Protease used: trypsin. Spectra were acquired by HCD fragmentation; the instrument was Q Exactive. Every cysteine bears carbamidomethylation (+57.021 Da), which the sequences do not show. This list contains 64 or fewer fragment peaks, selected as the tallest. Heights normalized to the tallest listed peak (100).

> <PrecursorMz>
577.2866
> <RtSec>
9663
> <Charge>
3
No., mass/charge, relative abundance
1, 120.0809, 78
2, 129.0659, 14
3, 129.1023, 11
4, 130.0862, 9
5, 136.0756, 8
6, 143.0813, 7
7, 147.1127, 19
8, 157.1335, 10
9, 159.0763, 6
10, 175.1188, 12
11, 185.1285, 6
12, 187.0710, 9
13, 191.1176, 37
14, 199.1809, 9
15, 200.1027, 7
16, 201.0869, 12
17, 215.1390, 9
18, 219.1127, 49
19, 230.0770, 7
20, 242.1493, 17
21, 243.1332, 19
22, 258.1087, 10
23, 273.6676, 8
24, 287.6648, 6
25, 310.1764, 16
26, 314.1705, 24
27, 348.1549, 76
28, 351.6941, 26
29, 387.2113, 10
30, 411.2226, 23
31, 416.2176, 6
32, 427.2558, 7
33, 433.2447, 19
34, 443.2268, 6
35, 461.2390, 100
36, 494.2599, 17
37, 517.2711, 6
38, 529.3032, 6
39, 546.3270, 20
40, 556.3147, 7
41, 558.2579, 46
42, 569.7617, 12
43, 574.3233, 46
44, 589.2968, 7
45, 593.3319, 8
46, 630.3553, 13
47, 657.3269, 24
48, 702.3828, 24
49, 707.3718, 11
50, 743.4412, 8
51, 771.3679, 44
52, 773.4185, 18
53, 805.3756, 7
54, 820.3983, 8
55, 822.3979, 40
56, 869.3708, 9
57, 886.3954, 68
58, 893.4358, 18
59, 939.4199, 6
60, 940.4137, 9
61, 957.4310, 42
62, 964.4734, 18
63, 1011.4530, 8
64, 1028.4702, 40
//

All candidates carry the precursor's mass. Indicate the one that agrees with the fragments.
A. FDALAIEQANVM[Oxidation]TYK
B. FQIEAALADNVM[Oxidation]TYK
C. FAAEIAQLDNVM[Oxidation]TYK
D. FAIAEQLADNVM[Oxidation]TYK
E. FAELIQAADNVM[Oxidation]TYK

Option E: FAELIQAADNVM[Oxidation]TYK.

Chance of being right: 99%
Annotated peaks: 461.24 -> b_4 | 120.08 -> immonium F | 348.15 -> b_3 | 886.40 -> y_7 | 219.11 -> b_2 | 574.32 -> b_5 | 558.26 -> y_4 | 771.37 -> y_6 | 957.43 -> y_8 | 822.40 -> y_7-CH4SO | 1028.47 -> y_9 | 191.12 -> a_2 | 657.33 -> y_5 | 314.17 -> AEL internal | 702.38 -> b_6 | 411.22 -> y_3 | 546.33 -> a_5 | 243.13 -> EL internal | 147.11 -> y_1 | 433.24 -> a_4 | 893.44 -> y_8-CH4SO | 964.47 -> y_9-CH4SO | 773.42 -> b_7 | 242.15 -> IQ internal | 494.26 -> y_4-CH4SO | 310.18 -> y_2 | 569.76 -> y_10-H2O++ | 201.09 -> AE internal | 707.37 -> y_6-CH4SO | 129.10 -> y_1-H2O | 258.11 -> AAD internal | 130.09 -> y_1-NH3 | 869.37 -> y_7-NH3 | 187.07 -> AD internal | 215.14 -> EL-CO internal | 940.41 -> y_8-NH3 | 593.33 -> y_5-CH4SO | 136.08 -> immonium Y | 1011.45 -> y_9-NH3 | 427.26 -> AELI internal | 200.10 -> QA internal | 230.08 -> DN internal | 143.08 -> AA internal | 556.31 -> b_5-H2O | 443.23 -> b_4-H2O | 939.42 -> y_8-H2O | 159.08 -> AD-CO internal